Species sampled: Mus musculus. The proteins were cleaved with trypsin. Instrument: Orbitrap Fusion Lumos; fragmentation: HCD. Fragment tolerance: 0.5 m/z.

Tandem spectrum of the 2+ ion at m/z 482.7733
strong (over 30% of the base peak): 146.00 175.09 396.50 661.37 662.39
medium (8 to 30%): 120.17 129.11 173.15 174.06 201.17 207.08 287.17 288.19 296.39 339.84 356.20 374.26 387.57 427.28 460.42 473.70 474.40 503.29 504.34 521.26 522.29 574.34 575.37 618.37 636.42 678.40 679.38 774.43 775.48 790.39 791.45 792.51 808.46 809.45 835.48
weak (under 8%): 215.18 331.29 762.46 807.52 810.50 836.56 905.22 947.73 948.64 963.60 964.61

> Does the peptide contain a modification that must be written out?
Yes, the peptide bears acetylation on the N-terminus.

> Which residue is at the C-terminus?
Arginine (R).

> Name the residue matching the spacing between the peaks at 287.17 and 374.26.
It works out to 87.09, which fits serine (S) (residue mass 87.03).

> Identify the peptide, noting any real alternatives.
[Acetyl]-MLSFLRR
Estimated confidence: near certain, 99%
Also possible: -

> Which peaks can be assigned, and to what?
y1 at 175.09, y2 at 331.29, y4²⁺ at 296.39, y5 at 678.40, y5²⁺ at 339.84, y6 at 791.45, y6²⁺ at 396.50, b1 at 174.06, b2 at 287.17, b3 at 374.26, b4 at 521.26, b6 at 790.39, y3-NH3 at 427.28, y4-NH3 at 574.34, y5-NH3 at 661.37, y6-NH3 at 774.43, b3-H2O at 356.20, b4-H2O at 503.29, a1 at 146.00, a6 at 762.46, parent-H2O²⁺ at 473.70, imm(F) at 120.17, y6 13C at 792.51

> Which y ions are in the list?
y1, y2, y4, y5 and y6.